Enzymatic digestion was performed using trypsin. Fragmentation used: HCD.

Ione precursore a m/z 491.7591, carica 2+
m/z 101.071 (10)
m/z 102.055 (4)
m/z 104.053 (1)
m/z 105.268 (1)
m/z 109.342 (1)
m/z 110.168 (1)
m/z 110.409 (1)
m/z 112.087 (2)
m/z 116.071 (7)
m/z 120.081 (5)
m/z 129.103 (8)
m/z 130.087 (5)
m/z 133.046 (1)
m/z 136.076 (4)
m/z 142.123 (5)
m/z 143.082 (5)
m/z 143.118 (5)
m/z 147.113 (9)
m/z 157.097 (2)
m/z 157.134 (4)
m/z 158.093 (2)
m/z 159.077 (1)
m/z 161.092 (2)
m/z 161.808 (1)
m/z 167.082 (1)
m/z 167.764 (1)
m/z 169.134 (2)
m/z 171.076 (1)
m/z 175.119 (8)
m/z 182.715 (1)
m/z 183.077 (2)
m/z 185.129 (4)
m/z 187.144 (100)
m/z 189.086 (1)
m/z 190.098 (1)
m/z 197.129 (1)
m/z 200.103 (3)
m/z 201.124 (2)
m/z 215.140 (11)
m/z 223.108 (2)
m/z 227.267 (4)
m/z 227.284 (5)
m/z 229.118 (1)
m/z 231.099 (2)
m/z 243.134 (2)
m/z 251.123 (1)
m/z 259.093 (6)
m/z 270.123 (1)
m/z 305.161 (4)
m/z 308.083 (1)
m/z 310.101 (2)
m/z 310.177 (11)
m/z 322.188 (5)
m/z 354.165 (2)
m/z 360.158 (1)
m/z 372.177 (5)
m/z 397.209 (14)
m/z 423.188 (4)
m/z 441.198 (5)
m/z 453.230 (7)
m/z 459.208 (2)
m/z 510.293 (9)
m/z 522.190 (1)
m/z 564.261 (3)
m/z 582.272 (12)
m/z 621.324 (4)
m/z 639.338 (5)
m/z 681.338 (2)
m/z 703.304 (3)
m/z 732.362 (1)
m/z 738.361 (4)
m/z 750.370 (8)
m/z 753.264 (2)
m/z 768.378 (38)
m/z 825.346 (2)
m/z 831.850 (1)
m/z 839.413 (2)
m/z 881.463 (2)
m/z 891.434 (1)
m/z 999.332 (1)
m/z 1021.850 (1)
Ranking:
1. TIEELSYK (near certain, 99%)
Monoisotopic mass: 981.5019 Da | Precursor mass error: +1.8 ppm | Matched intensity: 61% | Backbone bonds with an ion: 7 of 7 | Precursor neutral mass: 981.504 Da
Fragment matches: 102.055 -> imm E, 129.103 -> y1-H2O, 130.087 -> y1-NH3, 136.076 -> imm Y, 147.113 -> y1, 187.144 -> a2, 197.129 -> b2-H2O, 201.124 -> LS internal, 215.140 -> b2, 231.099 -> EE-CO internal, 243.134 -> IE internal, 259.093 -> EE internal, 310.177 -> y2, 354.165 -> IEE-H2O internal, 372.177 -> IEE internal, 397.209 -> y3, 459.208 -> EELS internal, 510.293 -> y4, 621.324 -> y5-H2O, 639.338 -> y5, 750.370 -> y6-H2O, 768.378 -> y6, 881.463 -> y7